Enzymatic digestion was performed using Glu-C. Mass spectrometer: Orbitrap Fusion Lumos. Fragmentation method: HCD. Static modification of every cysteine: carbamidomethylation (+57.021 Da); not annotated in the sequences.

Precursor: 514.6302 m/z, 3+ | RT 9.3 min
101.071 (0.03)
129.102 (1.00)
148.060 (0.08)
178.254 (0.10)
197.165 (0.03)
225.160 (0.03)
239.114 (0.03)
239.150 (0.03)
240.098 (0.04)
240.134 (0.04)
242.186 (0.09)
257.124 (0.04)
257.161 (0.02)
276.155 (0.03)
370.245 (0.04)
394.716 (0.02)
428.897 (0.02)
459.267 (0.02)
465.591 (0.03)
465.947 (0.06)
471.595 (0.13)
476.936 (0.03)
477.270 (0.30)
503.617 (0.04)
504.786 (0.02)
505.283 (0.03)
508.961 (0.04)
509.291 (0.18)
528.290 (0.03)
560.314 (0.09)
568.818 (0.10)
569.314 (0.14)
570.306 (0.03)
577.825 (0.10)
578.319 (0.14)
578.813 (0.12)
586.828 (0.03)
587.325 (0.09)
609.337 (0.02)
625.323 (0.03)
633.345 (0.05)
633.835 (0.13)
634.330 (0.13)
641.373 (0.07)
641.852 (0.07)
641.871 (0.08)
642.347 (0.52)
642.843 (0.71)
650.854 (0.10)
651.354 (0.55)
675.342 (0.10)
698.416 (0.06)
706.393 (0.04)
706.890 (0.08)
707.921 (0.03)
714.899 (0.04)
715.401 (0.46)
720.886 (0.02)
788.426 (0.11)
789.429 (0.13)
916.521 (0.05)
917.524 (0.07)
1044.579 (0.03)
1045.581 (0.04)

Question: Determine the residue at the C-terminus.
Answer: E, that is, glutamate.

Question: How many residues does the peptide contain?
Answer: 12 residues.

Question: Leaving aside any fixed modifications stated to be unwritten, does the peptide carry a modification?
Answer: No reportable modification.

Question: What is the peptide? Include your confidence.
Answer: LKQQQKLDRQKE (confident)

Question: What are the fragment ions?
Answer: Imm-Q (101.071) | y1 (148.060) | b2-NH3 (225.160) | b2 (242.186) | y2 (276.155) | b3 (370.245) | y6(2+) (394.716) | y11(3+) (476.936) | int DRQK (528.290) | y4 (560.314) | y9(2+) (586.828) | b5-NH3 (609.337) | y10-H2O(2+) (641.852) | y10(2+) (650.854) | y5 (675.342) | y11(2+) (714.899) | y6 (788.426) | y7 (916.521) | y8 (1044.579)